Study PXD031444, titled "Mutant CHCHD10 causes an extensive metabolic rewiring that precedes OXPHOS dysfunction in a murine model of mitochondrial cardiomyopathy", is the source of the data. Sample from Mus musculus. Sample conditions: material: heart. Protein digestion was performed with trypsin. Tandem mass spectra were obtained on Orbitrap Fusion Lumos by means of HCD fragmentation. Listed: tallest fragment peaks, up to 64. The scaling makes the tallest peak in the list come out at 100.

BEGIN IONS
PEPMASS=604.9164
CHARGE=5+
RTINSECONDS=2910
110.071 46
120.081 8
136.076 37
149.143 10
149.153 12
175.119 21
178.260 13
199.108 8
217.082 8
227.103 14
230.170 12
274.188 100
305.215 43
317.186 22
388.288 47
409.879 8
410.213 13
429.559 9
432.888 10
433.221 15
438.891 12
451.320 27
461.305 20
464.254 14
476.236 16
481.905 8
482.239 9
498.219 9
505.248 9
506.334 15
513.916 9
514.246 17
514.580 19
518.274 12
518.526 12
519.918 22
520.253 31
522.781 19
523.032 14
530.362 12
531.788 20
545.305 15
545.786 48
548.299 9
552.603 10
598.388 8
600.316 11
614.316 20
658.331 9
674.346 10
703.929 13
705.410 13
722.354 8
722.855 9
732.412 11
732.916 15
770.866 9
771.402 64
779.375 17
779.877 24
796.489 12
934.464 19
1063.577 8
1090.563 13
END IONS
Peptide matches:
1. [TMTpro]-RGDFFYHSENPK[TMTpro]YPEVGDVR - 99%
PTMs: a TMTpro tag on the N-terminus and a TMTpro tag on K12 | Formula: C125[13C]14H204N32[15N]4O39 | Precursor error: +0.6 ppm | Protein: Transmembrane protein 43 (Tmem43, Q9DBS1) | Location: 221-240 | Order not fixed by the main ion series: R1-D3, P11-K12, V16-D18
Marked peaks: y1 = 175.119, y2 = 274.188, y5 = 545.305, y6 = 674.346, y7 = 771.402, y8 = 934.464, y10^2+ = 732.412, b3^2+ = 317.186, b5^2+ = 464.254, b6 = 1090.563, b6^2+ = 545.786, b7^2+ = 614.316, b7^3+ = 409.879, b8^3+ = 438.891, b9^2+ = 722.354, b9^3+ = 481.905, b10^2+ = 779.375, b10^3+ = 519.918, b10-NH3^2+ = 770.866, int(PE-CO) = 199.108, int(SE) = 217.082, int(PE) = 227.103, int(PEVGD) = 498.219, int(PK[TMTpro]) = 530.362, imm. H = 110.071, imm. F = 120.081, imm. Y = 136.076, tag ion = 305.215, b9^3+ isotope = 482.239, b10^3+ isotope = 520.253, b9^2+ isotope = 722.855, y10^2+ isotope = 732.916, b10^2+ isotope = 779.877